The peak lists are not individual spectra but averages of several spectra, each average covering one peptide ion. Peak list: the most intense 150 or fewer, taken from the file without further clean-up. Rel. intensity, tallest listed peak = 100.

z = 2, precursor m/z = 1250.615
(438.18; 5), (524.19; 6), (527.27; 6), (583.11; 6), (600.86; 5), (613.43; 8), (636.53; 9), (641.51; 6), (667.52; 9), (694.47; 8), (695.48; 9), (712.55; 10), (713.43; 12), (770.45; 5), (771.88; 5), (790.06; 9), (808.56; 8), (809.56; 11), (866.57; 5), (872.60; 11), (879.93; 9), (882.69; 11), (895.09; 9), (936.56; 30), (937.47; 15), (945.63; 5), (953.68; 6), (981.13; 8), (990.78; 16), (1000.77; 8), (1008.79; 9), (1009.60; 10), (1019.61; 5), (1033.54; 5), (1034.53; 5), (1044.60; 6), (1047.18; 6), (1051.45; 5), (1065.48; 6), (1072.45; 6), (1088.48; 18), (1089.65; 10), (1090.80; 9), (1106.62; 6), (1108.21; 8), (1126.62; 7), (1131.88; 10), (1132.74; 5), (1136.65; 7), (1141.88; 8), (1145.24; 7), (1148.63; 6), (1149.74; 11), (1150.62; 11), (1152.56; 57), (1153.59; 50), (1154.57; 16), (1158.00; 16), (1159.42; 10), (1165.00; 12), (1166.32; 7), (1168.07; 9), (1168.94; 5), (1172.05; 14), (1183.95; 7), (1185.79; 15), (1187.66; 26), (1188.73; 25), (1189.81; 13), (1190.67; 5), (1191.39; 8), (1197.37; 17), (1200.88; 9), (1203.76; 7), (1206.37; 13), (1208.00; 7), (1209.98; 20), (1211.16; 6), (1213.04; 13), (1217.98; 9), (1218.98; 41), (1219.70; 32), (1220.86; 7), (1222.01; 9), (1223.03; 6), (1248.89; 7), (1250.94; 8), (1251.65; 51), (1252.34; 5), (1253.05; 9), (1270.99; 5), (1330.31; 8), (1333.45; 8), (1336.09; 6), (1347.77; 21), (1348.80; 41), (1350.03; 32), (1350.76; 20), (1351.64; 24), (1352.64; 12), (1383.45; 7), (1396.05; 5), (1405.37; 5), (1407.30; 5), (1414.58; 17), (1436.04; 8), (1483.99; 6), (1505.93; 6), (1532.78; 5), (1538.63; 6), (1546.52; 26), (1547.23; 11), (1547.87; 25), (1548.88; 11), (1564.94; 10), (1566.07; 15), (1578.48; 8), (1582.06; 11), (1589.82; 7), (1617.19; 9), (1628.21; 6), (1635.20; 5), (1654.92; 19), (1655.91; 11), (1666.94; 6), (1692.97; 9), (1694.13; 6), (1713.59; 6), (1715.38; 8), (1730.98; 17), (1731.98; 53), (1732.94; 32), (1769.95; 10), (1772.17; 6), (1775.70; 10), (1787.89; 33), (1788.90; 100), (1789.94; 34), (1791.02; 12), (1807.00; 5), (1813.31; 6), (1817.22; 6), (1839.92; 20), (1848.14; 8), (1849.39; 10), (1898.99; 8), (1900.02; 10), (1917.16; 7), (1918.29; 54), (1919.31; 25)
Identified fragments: y7 at 809.56 | y13 at 1351.64 | y15 at 1547.87 | y17 at 1731.98 | y18 at 1788.90 | y18++ at 895.09 | y19 at 1918.29 | y21++ at 1044.60 | b7 at 712.55 | b9 at 866.57 | b10 at 953.68 | b12 at 1149.74 | b14 at 1347.77 | b19 at 1807.00 | y13 iso1 at 1352.64 | y15 iso1 at 1548.88 | y17 iso1 at 1732.94 | y18 iso1 at 1789.94 | y19 iso1 at 1919.31
Leading candidate: DAILAVEGPSPVVVSEGAN(+0.98)TM(+15.99)DVGR
Confidence in the match: 99%
Modified residues: deamidation on N19 and oxidation on M21; Chemical formula: C105H174N28O40S; Explained intensity: 23%; Bond coverage: 10 of 24

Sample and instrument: The sample derives from Arabidopsis thaliana. Fragmentation type: CID. Fragment tolerance: 0.5 m/z.